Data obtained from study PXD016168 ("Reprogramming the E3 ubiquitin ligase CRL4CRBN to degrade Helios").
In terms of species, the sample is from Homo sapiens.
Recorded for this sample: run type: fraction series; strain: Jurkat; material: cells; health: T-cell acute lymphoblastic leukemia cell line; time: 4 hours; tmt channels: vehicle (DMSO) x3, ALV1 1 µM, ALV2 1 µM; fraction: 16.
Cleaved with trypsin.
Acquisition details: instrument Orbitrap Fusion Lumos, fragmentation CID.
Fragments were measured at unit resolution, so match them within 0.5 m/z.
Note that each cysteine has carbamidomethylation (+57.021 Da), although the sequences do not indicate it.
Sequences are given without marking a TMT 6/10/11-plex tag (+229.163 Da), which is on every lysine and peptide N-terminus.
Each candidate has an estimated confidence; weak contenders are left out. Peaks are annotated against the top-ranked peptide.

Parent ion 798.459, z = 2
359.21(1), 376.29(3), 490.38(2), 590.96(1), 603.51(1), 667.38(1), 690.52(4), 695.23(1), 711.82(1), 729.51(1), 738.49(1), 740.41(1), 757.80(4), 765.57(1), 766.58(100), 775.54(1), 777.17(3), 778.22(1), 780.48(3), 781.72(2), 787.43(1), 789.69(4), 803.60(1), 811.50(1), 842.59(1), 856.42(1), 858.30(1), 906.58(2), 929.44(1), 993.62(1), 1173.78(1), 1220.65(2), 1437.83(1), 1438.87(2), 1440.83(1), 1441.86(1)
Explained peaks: {"376.29": "y1+ +K", "490.38": "y2+ +N", "603.51": "y3+ +L", "690.52": "y4+ +S", "906.58": "b6+", "993.62": "b7+ +S", "789.69": "parent-H2O++"}
Proposed sequence: EM(ox)SSIISLNK - probable, 90%
PTMs: oxidation on M2
Molecular formula: C63[13C]8H124N14[15N]2O22S
Monoisotopic mass: 1594.9006 Da
Bond coverage: 4 of 9
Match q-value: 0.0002
Source protein: Centromere protein F (CENPF, P49454)
Residues whose order the peaks leave open: E1-I6